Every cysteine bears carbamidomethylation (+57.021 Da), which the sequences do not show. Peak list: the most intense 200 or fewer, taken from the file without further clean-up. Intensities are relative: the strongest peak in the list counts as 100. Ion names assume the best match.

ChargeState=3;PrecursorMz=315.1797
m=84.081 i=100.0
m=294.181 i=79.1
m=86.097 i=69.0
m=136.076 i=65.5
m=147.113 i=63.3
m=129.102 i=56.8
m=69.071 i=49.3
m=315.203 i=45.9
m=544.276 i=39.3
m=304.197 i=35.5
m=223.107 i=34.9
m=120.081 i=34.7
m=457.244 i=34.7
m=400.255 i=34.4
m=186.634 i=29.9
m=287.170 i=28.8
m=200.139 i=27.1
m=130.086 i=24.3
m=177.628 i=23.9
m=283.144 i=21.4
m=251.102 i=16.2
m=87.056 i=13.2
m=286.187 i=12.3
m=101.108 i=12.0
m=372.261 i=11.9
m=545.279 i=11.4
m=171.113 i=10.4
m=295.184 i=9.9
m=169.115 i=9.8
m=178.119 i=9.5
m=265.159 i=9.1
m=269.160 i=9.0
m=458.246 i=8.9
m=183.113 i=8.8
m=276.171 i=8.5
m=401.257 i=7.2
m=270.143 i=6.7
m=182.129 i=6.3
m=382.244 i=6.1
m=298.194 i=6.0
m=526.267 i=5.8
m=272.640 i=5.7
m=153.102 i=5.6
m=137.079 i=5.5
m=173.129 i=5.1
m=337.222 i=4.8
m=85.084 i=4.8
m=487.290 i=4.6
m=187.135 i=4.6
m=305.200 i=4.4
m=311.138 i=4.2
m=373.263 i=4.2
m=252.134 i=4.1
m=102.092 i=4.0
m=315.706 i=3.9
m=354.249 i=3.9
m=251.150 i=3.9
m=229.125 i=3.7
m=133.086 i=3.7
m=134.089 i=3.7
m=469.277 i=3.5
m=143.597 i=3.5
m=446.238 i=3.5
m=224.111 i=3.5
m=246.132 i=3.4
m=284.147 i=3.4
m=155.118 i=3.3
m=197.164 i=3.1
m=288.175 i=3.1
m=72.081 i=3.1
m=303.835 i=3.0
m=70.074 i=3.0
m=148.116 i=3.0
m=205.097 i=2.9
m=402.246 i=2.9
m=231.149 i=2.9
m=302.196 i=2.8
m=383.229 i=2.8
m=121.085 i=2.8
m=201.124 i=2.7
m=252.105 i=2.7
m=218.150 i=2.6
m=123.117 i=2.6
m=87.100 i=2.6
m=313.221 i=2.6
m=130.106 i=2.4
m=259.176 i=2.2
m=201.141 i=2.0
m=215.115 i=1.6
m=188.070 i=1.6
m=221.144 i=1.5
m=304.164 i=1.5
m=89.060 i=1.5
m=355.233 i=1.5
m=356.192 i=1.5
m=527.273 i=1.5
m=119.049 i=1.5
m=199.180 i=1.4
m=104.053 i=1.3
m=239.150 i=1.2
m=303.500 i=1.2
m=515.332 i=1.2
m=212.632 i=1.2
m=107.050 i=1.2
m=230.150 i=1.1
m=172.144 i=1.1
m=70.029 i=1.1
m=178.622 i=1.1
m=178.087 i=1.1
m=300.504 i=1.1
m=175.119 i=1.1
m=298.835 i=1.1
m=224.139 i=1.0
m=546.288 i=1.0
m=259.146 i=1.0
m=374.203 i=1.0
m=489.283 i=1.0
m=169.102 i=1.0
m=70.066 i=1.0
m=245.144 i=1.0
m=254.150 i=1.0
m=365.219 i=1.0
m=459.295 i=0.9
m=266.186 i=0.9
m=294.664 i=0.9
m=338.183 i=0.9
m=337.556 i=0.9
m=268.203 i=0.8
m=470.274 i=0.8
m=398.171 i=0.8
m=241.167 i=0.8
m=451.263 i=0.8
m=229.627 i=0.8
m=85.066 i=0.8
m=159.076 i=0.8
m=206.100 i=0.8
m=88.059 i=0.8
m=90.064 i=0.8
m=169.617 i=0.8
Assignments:
| m/z | ion |
|---|---|
| 147.113 | y1+ |
| 294.181 | y2+ |
| 457.244 | y3+ |
| 229.125 | y3++ |
| 544.276 | y4+ |
| 272.640 | y4++ |
| 200.139 | b2+ |
| 287.170 | b3+ |
| 400.255 | b4+ |
| 487.290 | b5+ |
| 129.102 | y1-H2O+ |
| 130.086 | y1-NH3+ |
| 276.171 | y2-H2O+ |
| 526.267 | y4-H2O+ |
| 182.129 | b2-H2O+ |
| 183.113 | b2-NH3+ |
| 269.160 | b3-H2O+ |
| 270.143 | b3-NH3+ |
| 382.244 | b4-H2O+ |
| 383.229 | b4-NH3+ |
| 469.277 | b5-H2O+ |
| 101.108 | a1+ |
| 172.144 | a2+ |
| 259.176 | a3+ |
| 372.261 | a4+ |
| 459.295 | a5+ |
| 159.076 | internal AS |
| 173.129 | internal SI-CO |
| 201.124 | internal SI |
| 223.107 | internal SY-CO |
| 251.102 | internal SY |
| 283.144 | internal YF-CO |
| 311.138 | internal YF |
| 398.171 | internal SYF |
| 84.081 | Imm-K-NH3 |
| 86.097 | Imm-L/I |
| 120.081 | Imm-F |
| 136.076 | Imm-Y |
| 85.084 | Imm-K-NH3 13C |
| 87.100 | Imm-L/I 13C |
| 121.085 | Imm-F 13C |
| 130.106 | y1-H2O+ 13C |
| 137.079 | Imm-Y 13C |
| 148.116 | y1+ 13C |
| 201.141 | b2+ 13C |
| 224.111 | internal SY-CO 13C |
| 229.627 | y3++ 13C |
| 252.105 | internal SY 13C |
| 284.147 | internal YF-CO 13C |
| 288.175 | b3+ 13C |
| 295.184 | y2+ 13C |
| 373.263 | a4+ 13C |
| 401.257 | b4+ 13C |
| 458.246 | y3+ 13C |
| 527.273 | y4-H2O+ 13C |
| 545.279 | y4+ 13C |
Plausible peptides: {"KASISYFK": "very strong, 99%"}
Modified residues: none
Precursor mass error: -0.2 ppm
Matched intensity: 70%
Protein match: SWI/SNF-related matrix-associated actin-dependent regulator of chromatin subfamily A containing DEAD/H box 1 (SMARCAD1, Q9H4L7)
Location: 77-84
Organism: Homo sapiens
Order taken from the database: K1-A2

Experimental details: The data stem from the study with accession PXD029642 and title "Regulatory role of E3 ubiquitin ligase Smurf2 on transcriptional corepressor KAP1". Taxon: Homo sapiens. The sample: strain: HEK293T; material: cells; genotype: FLAG-KAP1 overexpression. Protease: trypsin. The measurements used Q Exactive as the mass spectrometer and HCD for fragmentation.